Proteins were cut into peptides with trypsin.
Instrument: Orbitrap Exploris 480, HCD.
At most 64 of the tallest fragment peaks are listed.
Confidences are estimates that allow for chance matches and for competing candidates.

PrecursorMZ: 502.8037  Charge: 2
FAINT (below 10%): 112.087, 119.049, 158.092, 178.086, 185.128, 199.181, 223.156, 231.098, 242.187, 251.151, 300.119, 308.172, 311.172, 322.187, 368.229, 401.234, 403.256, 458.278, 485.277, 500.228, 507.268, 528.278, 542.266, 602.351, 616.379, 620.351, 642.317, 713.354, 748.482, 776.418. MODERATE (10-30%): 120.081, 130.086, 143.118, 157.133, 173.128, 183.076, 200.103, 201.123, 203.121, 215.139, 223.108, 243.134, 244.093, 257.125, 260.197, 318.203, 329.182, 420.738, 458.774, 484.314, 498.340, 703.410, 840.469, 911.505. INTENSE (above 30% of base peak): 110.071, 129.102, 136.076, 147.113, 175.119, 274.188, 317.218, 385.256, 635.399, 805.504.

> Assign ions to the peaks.
110.071 -> H immonium, 112.087 -> R-NH3 immonium, 158.092 -> y1-NH3, 175.119 -> y1, 183.076 -> b2-NH3, 200.103 -> b2, 257.125 -> b3, 308.172 -> internal GIH, 318.203 -> y5++, 368.229 -> y3-NH3, 385.256 -> y3, 403.256 -> y7++, 458.774 -> y8-NH3++, 498.340 -> y4, 507.268 -> b5, 620.351 -> b6, 635.399 -> y5, 748.482 -> y6, 805.504 -> y7

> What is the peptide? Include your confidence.
AQGIHIPIR [very strong]

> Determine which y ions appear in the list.
y1, y3, y4, y5, y6 and y7.

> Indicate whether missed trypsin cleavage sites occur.
Zero missed sites.

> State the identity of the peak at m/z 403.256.
What appears at m/z 403.256 is y7++, namely the last 7 residues (GIHIPIR), charge 2+.